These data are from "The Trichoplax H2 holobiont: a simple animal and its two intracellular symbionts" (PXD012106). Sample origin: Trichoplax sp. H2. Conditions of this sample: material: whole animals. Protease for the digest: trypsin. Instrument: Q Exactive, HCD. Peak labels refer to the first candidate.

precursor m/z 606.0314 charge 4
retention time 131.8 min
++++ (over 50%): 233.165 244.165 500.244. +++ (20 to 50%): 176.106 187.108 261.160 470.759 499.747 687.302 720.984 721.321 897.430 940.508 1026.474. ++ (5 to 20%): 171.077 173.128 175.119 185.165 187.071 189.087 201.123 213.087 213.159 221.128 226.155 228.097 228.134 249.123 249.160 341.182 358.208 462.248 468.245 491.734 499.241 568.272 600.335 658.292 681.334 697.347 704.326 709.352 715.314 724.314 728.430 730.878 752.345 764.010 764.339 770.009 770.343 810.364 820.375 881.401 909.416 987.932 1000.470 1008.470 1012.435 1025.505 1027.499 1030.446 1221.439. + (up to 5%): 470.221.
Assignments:
y2: 244.165
y3: 358.208
y5: 600.335
y6: 728.430
y8: 940.508
y8^2: 470.759
y14^2: 820.375
y17^3: 658.292
y18^2: 1030.446
y18^3: 687.302
y19^3: 720.984
y20^3: 770.009
b2: 261.160
y2-18: 226.155
y3-17: 341.182
y8-17^2: 462.248
a2: 233.165
int EPDK: 470.221
int PDKEIN: 697.347
y19^3 iso1: 721.321
y20^3 iso1: 770.343
Candidate peptides:
  IFTSGFEHDTC[Carbamidomethyl]GEPDKEINPK, 99%
Modifications: carbamidomethylation on C11
Chemical formula: C105H157N27O37S
Calculated monoisotopic mass: 2420.0954 Da
Residues whose order the peaks leave open: G5-E7, H8-E13, P14-D15, E17-I18, P20-K21